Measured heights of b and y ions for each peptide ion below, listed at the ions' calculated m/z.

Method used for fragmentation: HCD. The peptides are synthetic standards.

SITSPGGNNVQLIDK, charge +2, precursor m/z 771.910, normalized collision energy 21
577.812: 100 "y11++"
1154.616: 68 "y11"
671.852: 49 "y13++"
621.328: 45 "y12++"
201.123: 18 "b2"
262.140: 17 "y2"
389.203: 17 "b4"
302.171: 14 "b3"
1241.648: 12 "y12"
375.224: 10 "y3"
147.113: 9 "y1"
1342.696: 9 "y13"
488.308: 8 "y4"
1057.564: 8 "y10"
616.366: 7 "y5"
943.521: 6 "y8"
1000.542: 6 "y9"
927.453: 5 "b10"

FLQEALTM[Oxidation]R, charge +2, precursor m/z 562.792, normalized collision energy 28
864.424: 100 "y7"
736.366: 82 "y6"
607.323: 55 "y5"
261.160: 47 "b2"
423.202: 47 "y3"
536.286: 37 "y4"
432.716: 33 "y7++"
389.218: 23 "b3"
489.258: 13 "y8++"
518.261: 10 "b4"
322.154: 8 "y2"
589.298: 7 "b5"
175.119: 7 "y1"
977.508: 6 "y8"
702.382: 3 "b6"
304.165: 2 "y5++"
268.647: 2 "y4++"

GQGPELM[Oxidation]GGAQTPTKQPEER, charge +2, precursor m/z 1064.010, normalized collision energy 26
530.257: 100 "y4"
984.511: 72 "y8"
971.470: 71 "y18++"
658.315: 43 "y5"
942.960: 29 "y17++"
1597.764: 28 "b16"
1085.559: 27 "y9"
829.912: 24 "y15++"
304.162: 24 "y2"
1398.697: 23 "y13"
1143.510: 19 "b12"
175.119: 18 "y1"
1545.733: 15 "y14"
1341.676: 14 "y12"
1469.705: 12 "b15"
1284.654: 11 "y11"
786.410: 9 "y6"
1213.617: 9 "y10"
729.324: 8 "b7"
773.370: 8 "y14++"
887.458: 7 "y7"
582.288: 6 "b6"
1823.859: 6 "b18"

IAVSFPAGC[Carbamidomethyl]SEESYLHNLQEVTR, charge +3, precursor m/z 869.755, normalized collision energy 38
185.128: 100 "b2"
996.522: 72 "y8"
859.463: 55 "y7"
1109.606: 35 "y9"
745.420: 26 "y6"
632.336: 24 "y5"
1359.702: 24 "y11"
175.119: 22 "y1"
375.235: 22 "y3"
1272.670: 19 "y10"
1045.484: 18 "y18++"
504.278: 16 "y4"
276.167: 15 "y2"
284.197: 14 "b3"
961.439: 13 "y16++"
1488.744: 11 "y12"
498.765: 11 "y8++"
1704.819: 8 "y14"
371.229: 7 "b4"
1617.787: 6 "y13"
680.354: 4 "y11++"
852.913: 4 "y14++"
932.928: 4 "y15++"
555.307: 3 "y9++"
988.465: 3 "b18++"
1119.514: 3 "b11"
1921.871: 3 "y16"
744.876: 3 "y12++"
1992.908: 3 "y17"
1119.018: 2 "y19++"
518.297: 2 "b5"
809.397: 1 "y13++"
1864.849: 1 "y15"

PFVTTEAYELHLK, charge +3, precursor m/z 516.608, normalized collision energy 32
639.382: 100 "y5"
802.446: 76 "y6"
245.128: 71 "b2"
510.340: 53 "y4"
873.483: 52 "y7"
397.256: 51 "y3"
344.197: 49 "b3"
147.113: 38 "y1"
401.727: 27 "y6++"
675.335: 27 "b6"
260.197: 25 "y2"
445.245: 24 "b4"
746.372: 22 "b7"
1002.525: 17 "y8"
725.882: 16 "y12++"
1103.573: 15 "y9"
546.292: 13 "b5"
1204.621: 12 "y10"
437.245: 11 "y7++"
652.348: 7 "y11++"
320.195: 6 "y5++"
255.674: 5 "y4++"
552.290: 5 "y9++"

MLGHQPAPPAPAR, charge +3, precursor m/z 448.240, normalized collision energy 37
511.299: 100 "y5"
608.352: 73 "y6"
567.271: 29 "b5"
343.209: 26 "y3"
175.119: 21 "y1"
304.679: 17 "y6++"
439.212: 14 "b4"
414.246: 13 "y4"
256.153: 13 "y5++"
776.441: 11 "y8"
284.139: 7 "b5++"
735.361: 5 "b7"
245.132: 4 "b2"
332.665: 4 "b6++"
679.389: 2 "y7"
664.324: 2 "b6"
246.156: 1 "y2"
904.500: 1 "y9"

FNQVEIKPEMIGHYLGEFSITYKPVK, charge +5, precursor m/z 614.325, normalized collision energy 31
735.440: 100 "y6"
343.234: 56 "y3"
262.119: 52 "b2"
737.050: 49 "y19+++"
634.392: 38 "y5"
147.113: 34 "y1"
368.224: 32 "y6++"
390.177: 27 "b3"
691.390: 26 "y12++"
731.372: 20 "b6"
993.493: 19 "b17++"
634.848: 19 "y11++"
471.329: 18 "y4"
935.556: 17 "y8"
424.766: 13 "y7++"
893.480: 13 "y23+++"
468.282: 13 "y8++"
772.922: 11 "y13++"
1105.072: 11 "y19++"
860.457: 10 "y22+++"
489.246: 9 "b4"
606.337: 9 "y10++"
1082.625: 9 "y9"
762.387: 9 "b13++"
817.443: 9 "y21+++"
869.962: 9 "y15++"
580.310: 8 "y15+++"
693.858: 8 "b12++"
317.700: 8 "y5++"
841.451: 6 "y14++"
900.461: 6 "b15++"
543.285: 6 "b9++"
992.024: 6 "y17++"
1268.688: 5 "y11"
778.393: 5 "b20+++"
561.303: 4 "y14+++"
246.181: 4 "y2"

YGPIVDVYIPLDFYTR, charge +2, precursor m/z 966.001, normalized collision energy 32
911.462: 100 "y7"
1187.609: 65 "y9"
1401.705: 64 "y11"
586.298: 39 "y4"
1024.546: 34 "y8"
1500.773: 33 "y12"
1286.678: 27 "y10"
318.145: 20 "b3"
431.229: 18 "b4"
530.297: 13 "b5"
645.324: 11 "b6"
744.393: 8 "b7"
175.119: 6 "y1"
907.456: 5 "b8"
701.325: 4 "y5"
439.230: 4 "y3"
1613.857: 3 "y13"
221.092: 2 "b2"
276.167: 2 "y2"
1020.540: 2 "b9"
814.409: 2 "y6"
855.959: 1 "y14++"
1710.910: 1 "y14"

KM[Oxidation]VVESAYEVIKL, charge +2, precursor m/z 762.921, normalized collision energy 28
260.197: 100 "y2"
1152.561: 53 "b10"
1265.645: 42 "b11"
1053.492: 39 "b9"
527.250: 28 "b9++"
373.281: 24 "y3"
1249.704: 23 "y11"
1051.567: 21 "y9"
1150.635: 21 "y10"
276.138: 19 "b2"
761.386: 18 "b7"
576.784: 14 "b10++"
375.206: 14 "b3"
922.524: 14 "y8"
474.274: 13 "b4"
924.450: 11 "b8"
472.349: 10 "y4"
603.317: 10 "b5"
1396.739: 9 "y12"
697.373: 7 "b12++"
462.728: 7 "b8++"
698.873: 6 "y12++"
764.455: 6 "y6"
601.392: 5 "y5"
835.492: 5 "y7"
690.349: 4 "b6"
633.326: 3 "b11++"
381.197: 1 "b7++"
132.102: 1 "y1"

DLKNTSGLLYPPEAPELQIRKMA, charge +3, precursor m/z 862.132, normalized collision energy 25
740.403: 100 "y13++"
1105.589: 17 "b10"
1114.591: 15 "y20++"
821.935: 14 "y14++"
543.310: 12 "y9++"
942.525: 10 "b9"
1085.614: 10 "y9"
578.829: 7 "y10++"
829.441: 7 "b8"
1057.569: 5 "y19++"
878.477: 5 "y15++"
963.529: 5 "y17++"
471.256: 5 "b4"
691.877: 5 "y12++"
1479.799: 3 "y13"
1007.046: 3 "y18++"
659.336: 3 "b6"
572.304: 2 "b5"
229.118: 2 "b2"